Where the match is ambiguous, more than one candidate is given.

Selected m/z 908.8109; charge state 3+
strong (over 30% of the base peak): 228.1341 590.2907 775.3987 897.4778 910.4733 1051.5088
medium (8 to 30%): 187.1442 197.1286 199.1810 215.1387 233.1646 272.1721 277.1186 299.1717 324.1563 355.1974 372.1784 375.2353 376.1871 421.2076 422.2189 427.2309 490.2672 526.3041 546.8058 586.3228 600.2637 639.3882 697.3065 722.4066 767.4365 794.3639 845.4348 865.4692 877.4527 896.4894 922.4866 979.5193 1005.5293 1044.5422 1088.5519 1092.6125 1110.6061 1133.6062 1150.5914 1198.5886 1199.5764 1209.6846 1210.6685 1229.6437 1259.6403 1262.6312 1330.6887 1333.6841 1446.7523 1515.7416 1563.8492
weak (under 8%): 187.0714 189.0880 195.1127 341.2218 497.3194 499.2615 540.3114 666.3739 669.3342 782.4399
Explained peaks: 1515.7416 y13; 228.1341 b2; 299.1717 b3; 427.2309 b4; 526.3041 b5; 639.3882 b6; 767.4365 b7; 896.4894 b8; 1110.6061 b10; 1209.6846 b11; 1563.8492 b14; 782.4399 b14++; 187.0714 y2-H2O; 979.5193 b9-H2O; 1092.6125 b10-H2O; 324.1563 int(EPP); 355.1974 int(PKE); 421.2076 int(EPPP); 600.2637 int(PPEFE)
Match: VQAQVIQETIVPKEPPPEFEFIAD (0.90)
Elemental formula: C126H194N28O39
Monoisotopic mass: 2723.4058 Da
Error: +1.9 ppm
Share of listed intensity explained: 25%
Backbone bonds with an ion: 10 of 23
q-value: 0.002
Precursor neutral mass: 2723.411 Da
Cleavage: one end was not made by the enzyme
Residues whose order the peaks leave open: V1-Q2, T9-I10, P12-E14, P15-D24

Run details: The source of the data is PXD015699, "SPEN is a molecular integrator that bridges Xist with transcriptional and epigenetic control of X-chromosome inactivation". Sample from Mus musculus. Conditions of this sample: material: nuclear extract; extract: GFP-trap immunoprecipitate. Peptides were produced with trypsin as the protease. Instrument: Q Exactive HF-X; fragmentation: HCD.